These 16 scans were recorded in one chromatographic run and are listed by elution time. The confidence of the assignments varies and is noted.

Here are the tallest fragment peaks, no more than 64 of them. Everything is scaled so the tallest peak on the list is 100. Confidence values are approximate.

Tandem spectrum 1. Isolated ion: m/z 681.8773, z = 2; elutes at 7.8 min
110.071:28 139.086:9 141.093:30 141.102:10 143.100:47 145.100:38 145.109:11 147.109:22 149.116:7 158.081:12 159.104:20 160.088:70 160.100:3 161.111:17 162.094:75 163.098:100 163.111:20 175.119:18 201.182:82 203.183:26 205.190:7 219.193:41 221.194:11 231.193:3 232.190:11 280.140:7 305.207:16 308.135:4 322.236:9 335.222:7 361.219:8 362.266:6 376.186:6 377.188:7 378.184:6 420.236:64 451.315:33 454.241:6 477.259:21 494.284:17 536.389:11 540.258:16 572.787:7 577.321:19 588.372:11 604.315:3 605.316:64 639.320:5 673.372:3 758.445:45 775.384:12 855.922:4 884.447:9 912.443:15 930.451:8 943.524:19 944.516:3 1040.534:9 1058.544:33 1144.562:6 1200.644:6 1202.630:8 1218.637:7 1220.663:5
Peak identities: y1 (451.32) | y2 (588.37) | y4 (758.45) | y6 (943.52) | b1 (420.24) | b2 (477.26) | b3 (605.32) | b5 (775.38) | b6 (912.44) | a3 (577.32) | a6 (884.45) | precursor-17^2+ (673.37) | internal P[Oxidation]GH (308.14) | immonium H (110.07)
Proposed sequence: [iTRAQ8plex]-DGQP[Oxidation]GHK[iTRAQ8plex], probability 60%

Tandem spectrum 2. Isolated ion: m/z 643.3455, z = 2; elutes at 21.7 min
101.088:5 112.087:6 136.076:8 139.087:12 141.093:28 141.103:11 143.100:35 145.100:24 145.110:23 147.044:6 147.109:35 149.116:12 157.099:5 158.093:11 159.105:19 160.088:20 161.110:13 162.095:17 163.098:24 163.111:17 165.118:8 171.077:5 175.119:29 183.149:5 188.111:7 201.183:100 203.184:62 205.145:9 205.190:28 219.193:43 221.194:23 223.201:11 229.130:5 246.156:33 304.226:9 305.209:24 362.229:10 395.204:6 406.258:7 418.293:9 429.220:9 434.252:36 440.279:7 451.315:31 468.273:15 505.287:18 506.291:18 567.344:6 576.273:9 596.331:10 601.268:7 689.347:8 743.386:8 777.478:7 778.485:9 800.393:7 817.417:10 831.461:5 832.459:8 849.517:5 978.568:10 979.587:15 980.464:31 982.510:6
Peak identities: y1 (175.12) | y2 (246.16) | y6 (576.27) | y7 (689.35) | y8 (817.42) | b1 (468.27) | b2 (596.33) | y1-17 (158.09) | y2-17 (229.13) | y8-17 (800.39) | a1 (440.28) | immonium R-17 (112.09) | immonium Y (136.08)
Proposed sequence: [iTRAQ8plex]-YQLGSGEAR via the M+1 peak, probability 75%

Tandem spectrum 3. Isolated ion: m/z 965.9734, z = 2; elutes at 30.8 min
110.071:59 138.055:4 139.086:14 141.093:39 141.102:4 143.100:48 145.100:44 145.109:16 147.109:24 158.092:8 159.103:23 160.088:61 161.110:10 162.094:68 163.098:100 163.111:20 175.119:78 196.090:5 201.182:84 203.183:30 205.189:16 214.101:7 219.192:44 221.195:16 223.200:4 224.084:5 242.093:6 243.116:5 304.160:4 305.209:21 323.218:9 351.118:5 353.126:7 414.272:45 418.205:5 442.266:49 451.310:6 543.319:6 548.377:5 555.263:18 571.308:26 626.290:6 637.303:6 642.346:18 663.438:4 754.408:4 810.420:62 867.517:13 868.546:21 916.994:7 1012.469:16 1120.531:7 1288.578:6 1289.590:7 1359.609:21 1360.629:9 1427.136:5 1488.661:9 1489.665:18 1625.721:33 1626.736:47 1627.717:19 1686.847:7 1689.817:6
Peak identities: y1 (175.12) | y3 (418.21) | y4 (555.26) | y5 (626.29) | y7 (810.42) | y9 (1012.47) | y11 (1288.58) | y12 (1359.61) | y13 (1488.66) | b1 (442.27) | b2 (571.31) | b3 (642.35) | b7 (1120.53) | y1-17 (158.09) | a1 (414.27) | a2 (543.32) | immonium H (110.07) | intact tag (305.21) | y11 isotope (1289.59) | y13 isotope (1489.67)
Proposed sequence: [iTRAQ8plex]-HEAFESDLAAHQDR via the M+1 peak, probability 99%
PTMs: an iTRAQ 8-plex tag on the N-terminus; Molecular formula: C75[13C]7H124N25[15N]O28; Calculated monoisotopic mass: 1928.9284 Da; Cleavages seen: 9 of 13

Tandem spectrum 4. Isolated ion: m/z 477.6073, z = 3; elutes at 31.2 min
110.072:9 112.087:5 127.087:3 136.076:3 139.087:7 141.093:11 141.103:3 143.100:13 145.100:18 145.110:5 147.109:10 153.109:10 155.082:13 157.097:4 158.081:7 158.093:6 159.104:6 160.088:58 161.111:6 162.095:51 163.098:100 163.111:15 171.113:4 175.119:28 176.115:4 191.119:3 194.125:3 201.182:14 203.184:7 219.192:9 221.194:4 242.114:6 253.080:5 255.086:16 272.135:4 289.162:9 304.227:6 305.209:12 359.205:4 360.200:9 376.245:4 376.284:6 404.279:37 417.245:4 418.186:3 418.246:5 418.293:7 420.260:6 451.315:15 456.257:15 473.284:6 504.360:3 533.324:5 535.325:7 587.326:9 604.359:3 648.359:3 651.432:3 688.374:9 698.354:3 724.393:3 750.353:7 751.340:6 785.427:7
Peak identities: y1 (175.12) | y2 (289.16) | y3 (360.20) | y4 (473.28) | y5 (587.33) | y6 (688.37) | y7 (785.43) | b1 (404.28) | y1-17 (158.09) | y2-17 (272.14) | y4-17 (456.26) | a1 (376.28) | internal PGS (242.11) | immonium R-17 (112.09)
Proposed sequence: [iTRAQ8plex]-VPGSPTNLANR via the M+1 peak, probability 99%
PTMs: an iTRAQ 8-plex tag on the N-terminus; Molecular formula: C54[13C]7H104N19[15N]O19; Calculated monoisotopic mass: 1428.7992 Da; Cleavages seen: 8 of 10

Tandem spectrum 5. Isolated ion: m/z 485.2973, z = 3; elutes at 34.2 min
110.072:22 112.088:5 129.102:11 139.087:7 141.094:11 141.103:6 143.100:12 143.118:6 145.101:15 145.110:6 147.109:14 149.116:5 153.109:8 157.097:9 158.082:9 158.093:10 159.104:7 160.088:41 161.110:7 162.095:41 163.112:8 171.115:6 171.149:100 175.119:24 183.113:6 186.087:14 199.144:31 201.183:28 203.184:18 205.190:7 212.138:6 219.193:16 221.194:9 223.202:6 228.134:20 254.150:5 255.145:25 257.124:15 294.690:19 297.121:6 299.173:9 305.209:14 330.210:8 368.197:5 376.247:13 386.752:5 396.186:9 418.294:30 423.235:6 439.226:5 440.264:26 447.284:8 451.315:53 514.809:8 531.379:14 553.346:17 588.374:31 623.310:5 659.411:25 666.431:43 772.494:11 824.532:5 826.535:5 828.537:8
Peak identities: y1 (451.32) | y2 (588.37) | y2^2+ (294.69) | y3 (659.41) | y3^2+ (330.21) | y4 (772.49) | y4^2+ (386.75) | y7^2+ (514.81) | b2 (199.14) | a2 (171.15) | internal VAG (228.13) | internal ANA (257.12) | immonium H (110.07) | intact tag (305.21)
Proposed sequence: VVAGVANALAHK[iTRAQ8plex], probability 99%
PTMs: an iTRAQ 8-plex tag on K12; Molecular formula: C58[13C]7H112N19[15N]O17; Calculated monoisotopic mass: 1452.8720 Da; Error: -1.3 ppm; Cleavages seen: 6 of 11

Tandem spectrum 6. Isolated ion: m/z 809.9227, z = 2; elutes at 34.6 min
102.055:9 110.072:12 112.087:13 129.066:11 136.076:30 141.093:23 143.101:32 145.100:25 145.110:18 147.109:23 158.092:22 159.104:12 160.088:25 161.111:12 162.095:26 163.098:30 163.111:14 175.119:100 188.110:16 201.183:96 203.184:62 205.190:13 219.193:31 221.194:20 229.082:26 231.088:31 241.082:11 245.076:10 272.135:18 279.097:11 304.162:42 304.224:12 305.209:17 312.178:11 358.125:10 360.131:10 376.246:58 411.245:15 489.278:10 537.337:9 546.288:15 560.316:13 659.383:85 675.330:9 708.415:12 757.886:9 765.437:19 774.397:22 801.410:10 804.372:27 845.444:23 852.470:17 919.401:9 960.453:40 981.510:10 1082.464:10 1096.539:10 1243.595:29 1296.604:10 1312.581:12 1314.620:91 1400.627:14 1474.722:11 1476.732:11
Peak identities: y1 (175.12) | y4 (489.28) | y5 (560.32) | y6 (659.38) | y12 (1243.60) | b1 (376.25) | b5 (774.40) | b6 (845.44) | b7 (960.45) | y1-17 (158.09) | y2-17 (272.14) | precursor-17^2+ (801.41) | immonium E (102.06) | immonium R-17 (112.09)
Proposed sequence: [iTRAQ8plex]-ATD[Dehydrated]AEADVASLNR, probability 40%; alternatively [iTRAQ8plex]-ATDAE[Dehydrated]ADVASLNR, probability 35%; alternatively [iTRAQ8plex]-AT[Dehydrated]DAEADVASLNR, probability 15%
The doubt is over which residue is modified.

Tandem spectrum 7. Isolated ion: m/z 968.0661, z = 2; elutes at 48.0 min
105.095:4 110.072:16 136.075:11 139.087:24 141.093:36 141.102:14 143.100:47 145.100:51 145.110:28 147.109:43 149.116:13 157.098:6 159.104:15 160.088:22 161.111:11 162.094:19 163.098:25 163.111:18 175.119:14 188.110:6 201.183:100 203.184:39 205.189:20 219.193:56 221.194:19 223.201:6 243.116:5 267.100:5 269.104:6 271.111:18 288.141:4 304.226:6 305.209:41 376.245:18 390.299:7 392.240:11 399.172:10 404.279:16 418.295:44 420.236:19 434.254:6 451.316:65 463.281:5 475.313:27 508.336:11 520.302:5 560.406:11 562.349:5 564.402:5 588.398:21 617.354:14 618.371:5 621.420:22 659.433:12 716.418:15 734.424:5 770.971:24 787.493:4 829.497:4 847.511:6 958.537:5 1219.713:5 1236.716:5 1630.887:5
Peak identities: y1 (451.32) | y2 (564.40) | y3 (621.42) | y9 (1219.71) | b3 (617.35) | b4 (716.42) | b5 (829.50) | b6 (958.54) | intact tag (305.21)
Proposed sequence: [iTRAQ8plex]-PSQVLEGEAVGIK[iTRAQ8plex], probability 85%
PTMs: an iTRAQ 8-plex tag on the N-terminus and an iTRAQ 8-plex tag on K13; Molecular formula: C72[13C]14H147N21[15N]2O26; Calculated monoisotopic mass: 1934.1298 Da; Error: -6.3 ppm; Cleavages seen: 7 of 12

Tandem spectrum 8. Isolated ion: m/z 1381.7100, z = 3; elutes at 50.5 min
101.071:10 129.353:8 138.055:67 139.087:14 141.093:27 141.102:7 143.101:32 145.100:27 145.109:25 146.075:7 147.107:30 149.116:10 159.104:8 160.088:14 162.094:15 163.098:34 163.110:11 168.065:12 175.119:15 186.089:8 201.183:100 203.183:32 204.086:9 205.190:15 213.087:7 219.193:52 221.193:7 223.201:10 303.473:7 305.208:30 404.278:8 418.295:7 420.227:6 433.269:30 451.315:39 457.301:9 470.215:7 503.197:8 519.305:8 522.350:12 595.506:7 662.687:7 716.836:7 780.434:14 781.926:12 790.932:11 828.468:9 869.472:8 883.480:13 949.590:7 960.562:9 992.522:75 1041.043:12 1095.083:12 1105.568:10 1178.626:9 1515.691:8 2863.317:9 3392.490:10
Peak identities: y1 (451.32) | y2 (522.35) | y4 (780.43) | y6 (992.52) | y8 (1178.63) | b1 (433.27) | b8^2+ (790.93) | b10^2+ (883.48) | b13^2+ (1041.04) | b8-18^2+ (781.93) | immonium Q (101.07) | intact tag (305.21)
Proposed sequence: [iTRAQ8plex]-QK[iTRAQ8plex]QEEESLGQVTDQVEVNAQNSVPDEEAK[iTRAQ8plex] via the M+2 peak, probability 30%; alternatively [iTRAQ8plex]-QK[iTRAQ8plex]QEEESLGQVTDQ[Deamidated]VEVNAQNSVPDEEAK[iTRAQ8plex] via the M+1 peak, probability 30%; alternatively [iTRAQ8plex]-QK[iTRAQ8plex]QEEESLGQVTDQVEVNAQN[Deamidated]SVPDEEAK[iTRAQ8plex] via the M+1 peak, probability 10%; alternatively [iTRAQ8plex]-QK[iTRAQ8plex]QEEESLGQVTDQVEVN[Deamidated]AQNSVPDEEAK[iTRAQ8plex] via the M+1 peak, probability 10%
The extra dalton could be deamidation or an isotope peak.

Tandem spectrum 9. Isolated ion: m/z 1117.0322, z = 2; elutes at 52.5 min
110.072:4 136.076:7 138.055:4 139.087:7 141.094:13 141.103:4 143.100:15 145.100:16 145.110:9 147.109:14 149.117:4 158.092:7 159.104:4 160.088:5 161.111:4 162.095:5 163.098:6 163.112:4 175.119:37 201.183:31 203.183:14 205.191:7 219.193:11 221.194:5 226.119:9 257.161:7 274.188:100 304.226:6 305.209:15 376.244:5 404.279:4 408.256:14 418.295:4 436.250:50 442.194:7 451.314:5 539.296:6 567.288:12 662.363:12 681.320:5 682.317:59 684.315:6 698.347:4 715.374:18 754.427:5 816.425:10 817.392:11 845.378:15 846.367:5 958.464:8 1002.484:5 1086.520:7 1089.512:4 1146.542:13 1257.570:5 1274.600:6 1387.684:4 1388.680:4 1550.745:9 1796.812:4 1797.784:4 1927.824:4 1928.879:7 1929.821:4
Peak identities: y1 (175.12) | y2 (274.19) | y6 (715.37) | y7 (816.43) | y9 (1002.48) | y10 (1089.51) | y11 (1146.54) | y12 (1274.60) | y13 (1387.68) | y14 (1550.75) | y16 (1796.81) | b1 (436.25) | b2 (567.29) | b3 (682.32) | b4 (845.38) | b5 (958.46) | b6 (1086.52) | y1-17 (158.09) | y2-17 (257.16) | y6-17 (698.35) | y12-17 (1257.57) | a1 (408.26) | a2 (539.30) | a4 (817.39) | internal PQ (226.12) | internal PQTD (442.19) | immonium Y (136.08) | y13 isotope (1388.68)
Proposed sequence: [iTRAQ8plex]-MMDYLQGSGETPQTDVR via the M+1 peak, probability 99%
PTMs: an iTRAQ 8-plex tag on the N-terminus; Molecular formula: C86[13C]7H150N25[15N]O33S2; Calculated monoisotopic mass: 2231.0505 Da; Cleavages seen: 12 of 16

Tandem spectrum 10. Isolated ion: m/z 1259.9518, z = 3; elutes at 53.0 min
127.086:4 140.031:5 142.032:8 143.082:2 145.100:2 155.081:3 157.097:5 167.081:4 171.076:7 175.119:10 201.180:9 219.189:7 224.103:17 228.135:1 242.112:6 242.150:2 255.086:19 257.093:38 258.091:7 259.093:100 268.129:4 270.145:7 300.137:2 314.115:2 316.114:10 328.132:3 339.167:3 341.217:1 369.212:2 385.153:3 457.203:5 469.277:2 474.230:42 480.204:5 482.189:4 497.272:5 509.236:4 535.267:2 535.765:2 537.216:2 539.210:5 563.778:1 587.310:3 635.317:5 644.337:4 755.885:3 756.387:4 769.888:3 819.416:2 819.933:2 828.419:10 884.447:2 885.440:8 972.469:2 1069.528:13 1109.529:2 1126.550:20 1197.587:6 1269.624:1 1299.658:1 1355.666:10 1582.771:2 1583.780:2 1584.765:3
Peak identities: y1 (175.12) | y7 (819.42) | y22^2+ (1299.66) | b11 (1584.77)
Proposed sequence: [iTRAQ8plex]-HGMTLTSM[Oxidation]YQNSNIQIHHYPNGIVTVNC[Carbamidomethyl]AR via the M+1 peak, probability 25%; alternatively [iTRAQ8plex]-HGM[Oxidation]TLTSMYQNSNIQIHHYPNGIVTVNC[Carbamidomethyl]AR via the M+1 peak, probability 20%
The doubt is over which residue is modified.

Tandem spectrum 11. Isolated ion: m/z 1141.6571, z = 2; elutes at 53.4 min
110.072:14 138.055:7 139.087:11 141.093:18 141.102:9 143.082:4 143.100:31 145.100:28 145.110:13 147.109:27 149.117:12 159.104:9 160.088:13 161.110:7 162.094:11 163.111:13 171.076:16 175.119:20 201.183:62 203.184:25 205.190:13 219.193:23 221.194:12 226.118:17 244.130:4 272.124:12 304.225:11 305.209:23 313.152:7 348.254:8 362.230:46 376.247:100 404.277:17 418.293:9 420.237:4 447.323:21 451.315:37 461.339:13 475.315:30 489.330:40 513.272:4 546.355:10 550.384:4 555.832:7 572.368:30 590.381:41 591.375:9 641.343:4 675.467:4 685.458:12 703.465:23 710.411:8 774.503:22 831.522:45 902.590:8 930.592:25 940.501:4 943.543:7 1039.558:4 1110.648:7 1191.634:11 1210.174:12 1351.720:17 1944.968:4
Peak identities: y1 (451.32) | y2 (550.38) | y3 (710.41) | y5 (940.50) | y6 (1039.56) | y9 (1351.72) | b1 (376.25) | b2 (489.33) | b3 (590.38) | b4 (703.47) | b5 (774.50) | b6 (831.52) | b7 (930.59) | b3-18 (572.37) | b4-18 (685.46) | a1 (348.25) | a2 (461.34) | a4 (675.47) | a7 (902.59) | internal PQS (313.15) | intact tag (305.21)
Proposed sequence: [iTRAQ8plex]-AITIAGVPQSVTEC[Carbamidomethyl]VK[iTRAQ8plex] via the M+1 peak, probability 99%
PTMs: an iTRAQ 8-plex tag on the N-terminus, carbamidomethylation on C14 and an iTRAQ 8-plex tag on K16; Molecular formula: C86[13C]14H173N25[15N]2O30S; Calculated monoisotopic mass: 2280.2973 Da; Cleavages seen: 12 of 15

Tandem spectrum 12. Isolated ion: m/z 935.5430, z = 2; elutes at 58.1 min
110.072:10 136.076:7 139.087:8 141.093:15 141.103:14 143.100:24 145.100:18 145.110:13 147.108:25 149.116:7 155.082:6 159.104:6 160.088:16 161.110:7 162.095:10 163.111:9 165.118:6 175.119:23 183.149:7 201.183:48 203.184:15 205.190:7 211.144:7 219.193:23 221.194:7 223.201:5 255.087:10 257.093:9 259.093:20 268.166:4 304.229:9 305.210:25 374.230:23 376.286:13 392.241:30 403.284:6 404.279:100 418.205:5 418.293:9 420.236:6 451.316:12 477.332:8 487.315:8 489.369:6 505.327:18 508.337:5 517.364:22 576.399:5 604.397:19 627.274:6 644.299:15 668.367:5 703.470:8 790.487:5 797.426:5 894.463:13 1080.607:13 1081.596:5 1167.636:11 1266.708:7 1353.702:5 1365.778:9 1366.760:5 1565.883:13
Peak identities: y1 (175.12) | y3 (418.21) | y5 (644.30) | y9 (1080.61) | y10 (1167.64) | y11 (1266.71) | y12 (1365.78) | b1 (392.24) | b2 (505.33) | b3 (604.40) | b4 (703.47) | y5-17 (627.27) | b2-18 (487.32) | a2 (477.33) | a3 (576.40) | intact tag (305.21)
Proposed sequence: [iTRAQ8plex]-SIVVSPILIPENQ[Deamidated]R, probability 90%; alternatively [iTRAQ8plex]-SIVVSPILIPEN[Deamidated]QR, probability 5%
The doubt is over which residue is modified.
PTMs: an iTRAQ 8-plex tag on the N-terminus and deamidation on Q13; Molecular formula: C77[13C]7H144N21[15N]O25; Calculated monoisotopic mass: 1869.0878 Da; Error: -8.7 ppm; Cleavages seen: 8 of 13

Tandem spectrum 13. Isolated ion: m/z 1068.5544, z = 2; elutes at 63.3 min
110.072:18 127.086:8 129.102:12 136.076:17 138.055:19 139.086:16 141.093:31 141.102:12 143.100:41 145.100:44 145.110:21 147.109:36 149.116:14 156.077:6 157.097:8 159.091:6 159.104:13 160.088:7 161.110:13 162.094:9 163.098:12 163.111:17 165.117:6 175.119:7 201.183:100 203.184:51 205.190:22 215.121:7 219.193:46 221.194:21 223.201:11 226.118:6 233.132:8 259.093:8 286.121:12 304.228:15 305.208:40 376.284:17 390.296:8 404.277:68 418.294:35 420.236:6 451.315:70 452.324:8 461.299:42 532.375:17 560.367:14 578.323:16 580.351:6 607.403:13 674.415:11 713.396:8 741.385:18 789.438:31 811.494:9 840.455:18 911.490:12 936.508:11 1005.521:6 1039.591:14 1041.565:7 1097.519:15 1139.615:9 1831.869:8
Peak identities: y1 (451.32) | y3 (607.40) | y5 (811.49) | y7 (1039.59) | b1 (404.28) | b2 (461.30) | b3 (560.37) | b4 (674.42) | b5 (789.44) | b6 (936.51) | a1 (376.28) | a3 (532.38) | internal PMG (286.12) | intact tag (305.21)
Proposed sequence: [iTRAQ8plex]-VGVNDFC[Carbamidomethyl]PMGFGVK[iTRAQ8plex] via the M+1 peak, probability 60%

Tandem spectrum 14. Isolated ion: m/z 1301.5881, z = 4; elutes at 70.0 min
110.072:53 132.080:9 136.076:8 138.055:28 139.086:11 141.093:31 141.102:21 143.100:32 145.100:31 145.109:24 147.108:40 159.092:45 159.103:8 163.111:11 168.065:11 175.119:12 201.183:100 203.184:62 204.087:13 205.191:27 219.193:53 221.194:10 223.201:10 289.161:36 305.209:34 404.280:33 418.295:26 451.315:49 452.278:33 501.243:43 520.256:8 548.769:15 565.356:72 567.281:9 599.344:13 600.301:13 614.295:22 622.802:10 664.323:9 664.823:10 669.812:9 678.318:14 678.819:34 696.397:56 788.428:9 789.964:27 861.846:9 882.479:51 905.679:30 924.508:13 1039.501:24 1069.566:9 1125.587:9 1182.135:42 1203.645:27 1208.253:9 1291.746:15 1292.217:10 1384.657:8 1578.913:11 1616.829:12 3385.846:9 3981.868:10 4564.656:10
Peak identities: y1 (451.32) | y2 (565.36) | y3 (696.40) | y4 (882.48) | y6 (1125.59) | y9 (1384.66) | b1 (452.28) | b2 (599.34) | b6 (1039.50) | b6^2+ (520.26) | b7^2+ (548.77) | b8^2+ (614.30) | b9^2+ (678.32) | b9-17^2+ (669.81) | immonium H (110.07) | immonium W (159.09) | intact tag (305.21) | b9^2+ isotope (678.82)
Proposed sequence: [iTRAQ8plex]-FFTSHN[Deamidated]GMQFSTWDNDNDK[iTRAQ8plex]FEGNC[Carbamidomethyl]AEQDGSGWWMNK[iTRAQ8plex] via the M+2 peak, probability 90%
PTMs: an iTRAQ 8-plex tag on the N-terminus, deamidation on N6, an iTRAQ 8-plex tag on K19, carbamidomethylation on C24 and an iTRAQ 8-plex tag on K36; Molecular formula: C207[13C]21H322N59[15N]3O72S3; Calculated monoisotopic mass: 5200.3219 Da; Cleavages seen: 12 of 35

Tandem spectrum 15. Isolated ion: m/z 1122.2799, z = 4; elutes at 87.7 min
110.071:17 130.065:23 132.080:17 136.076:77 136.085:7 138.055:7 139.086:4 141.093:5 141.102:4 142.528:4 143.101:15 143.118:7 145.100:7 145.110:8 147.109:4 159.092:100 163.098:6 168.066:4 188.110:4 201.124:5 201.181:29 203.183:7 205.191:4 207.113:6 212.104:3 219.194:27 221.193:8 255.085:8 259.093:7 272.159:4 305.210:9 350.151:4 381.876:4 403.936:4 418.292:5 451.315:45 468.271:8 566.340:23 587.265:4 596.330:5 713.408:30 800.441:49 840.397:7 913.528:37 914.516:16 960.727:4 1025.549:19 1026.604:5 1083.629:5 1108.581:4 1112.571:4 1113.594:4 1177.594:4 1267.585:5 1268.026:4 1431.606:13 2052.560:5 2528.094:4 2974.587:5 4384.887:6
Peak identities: y1 (451.32) | y2 (566.34) | y3 (713.41) | y4 (800.44) | y5 (913.53) | y6 (1026.60) | y7 (1083.63) | b1 (468.27) | b2 (596.33) | b4 (840.40) | internal TGI (272.16) | immonium H (110.07) | immonium Y (136.08) | immonium W (159.09) | intact tag (305.21)
Proposed sequence: [iTRAQ8plex]-YQEDTC[Carbamidomethyl]YGDAGSAFAVHDLEEDTWYATGILSFDK[iTRAQ8plex] via the M+3 peak, probability 90%
PTMs: an iTRAQ 8-plex tag on the N-terminus, carbamidomethylation on C6 and an iTRAQ 8-plex tag on K34; Molecular formula: C186[13C]14H288N46[15N]2O67S; Calculated monoisotopic mass: 4482.0736 Da; Cleavages seen: 10 of 33

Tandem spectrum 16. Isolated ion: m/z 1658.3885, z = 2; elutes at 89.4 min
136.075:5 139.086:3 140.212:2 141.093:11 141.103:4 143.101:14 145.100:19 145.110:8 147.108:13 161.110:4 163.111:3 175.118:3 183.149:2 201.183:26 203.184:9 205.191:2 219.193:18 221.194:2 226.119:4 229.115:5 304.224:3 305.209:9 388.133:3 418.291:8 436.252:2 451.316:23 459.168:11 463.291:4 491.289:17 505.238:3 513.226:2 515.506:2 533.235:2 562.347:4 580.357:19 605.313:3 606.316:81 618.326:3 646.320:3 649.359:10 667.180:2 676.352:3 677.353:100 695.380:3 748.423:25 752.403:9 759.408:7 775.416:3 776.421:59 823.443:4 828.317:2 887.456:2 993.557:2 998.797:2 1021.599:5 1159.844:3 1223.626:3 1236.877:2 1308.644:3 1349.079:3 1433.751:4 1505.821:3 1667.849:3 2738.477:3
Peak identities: y1 (451.32) | y2 (580.36) | y3 (695.38) | y4 (752.40) | y5 (823.44) | y7 (993.56) | y9 (1223.63) | b1 (491.29) | b2 (606.32) | b3 (677.35) | b4 (776.42) | b10 (1308.64) | y2-18 (562.35) | a1 (463.29) | a3 (649.36) | a4 (748.42) | internal PGA (226.12) | internal PGASGY (533.24) | immonium Y (136.08) | intact tag (305.21)
Proposed sequence: [iTRAQ8plex]-WDAVPGASGYLILYAPLTEGLAGDEK[iTRAQ8plex] via the M+1 peak, probability 99%
PTMs: an iTRAQ 8-plex tag on the N-terminus and an iTRAQ 8-plex tag on K26; Molecular formula: C139[13C]14H236N34[15N]2O45; Calculated monoisotopic mass: 3313.7696 Da; Cleavages seen: 12 of 25

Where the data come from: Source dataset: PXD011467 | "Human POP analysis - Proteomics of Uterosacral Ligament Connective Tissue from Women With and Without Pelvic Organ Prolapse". The sample under study is from Homo sapiens. The sample: material: uterosacral ligament connective tissue. Digestion: trypsin. Mass spectrometer used: Q Exactive.